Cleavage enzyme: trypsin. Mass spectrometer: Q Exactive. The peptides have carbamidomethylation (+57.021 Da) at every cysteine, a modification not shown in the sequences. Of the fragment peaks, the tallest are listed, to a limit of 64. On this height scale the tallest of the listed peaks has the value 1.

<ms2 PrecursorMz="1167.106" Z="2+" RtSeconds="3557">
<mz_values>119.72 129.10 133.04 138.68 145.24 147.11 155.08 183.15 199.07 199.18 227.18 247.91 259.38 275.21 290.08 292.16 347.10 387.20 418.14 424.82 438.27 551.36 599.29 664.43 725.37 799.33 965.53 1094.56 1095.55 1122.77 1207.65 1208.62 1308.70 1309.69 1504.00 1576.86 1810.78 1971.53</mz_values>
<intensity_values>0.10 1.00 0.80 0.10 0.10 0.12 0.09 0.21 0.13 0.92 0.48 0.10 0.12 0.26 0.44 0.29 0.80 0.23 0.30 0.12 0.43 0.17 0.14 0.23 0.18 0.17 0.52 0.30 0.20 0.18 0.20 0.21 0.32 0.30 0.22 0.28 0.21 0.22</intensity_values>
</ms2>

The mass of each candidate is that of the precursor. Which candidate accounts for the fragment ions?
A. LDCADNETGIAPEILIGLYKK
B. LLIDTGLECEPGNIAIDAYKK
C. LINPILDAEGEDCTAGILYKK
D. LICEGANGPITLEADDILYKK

D
b and y ion matches: 4 for A, 4 for B, 6 for C and 11 for D.

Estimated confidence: high
Assigned peaks:
147.11 → y1
275.21 → y2
438.27 → y3
551.36 → y4
664.43 → y5
965.53 → y8
1094.56 → y9
1207.65 → y10
1308.70 → y11
227.18 → b2
387.20 → b3
129.10 → y1-H2O
199.18 → a2
347.10 → internal CEG
418.14 → internal CEGA
133.04 → C(cam) immonium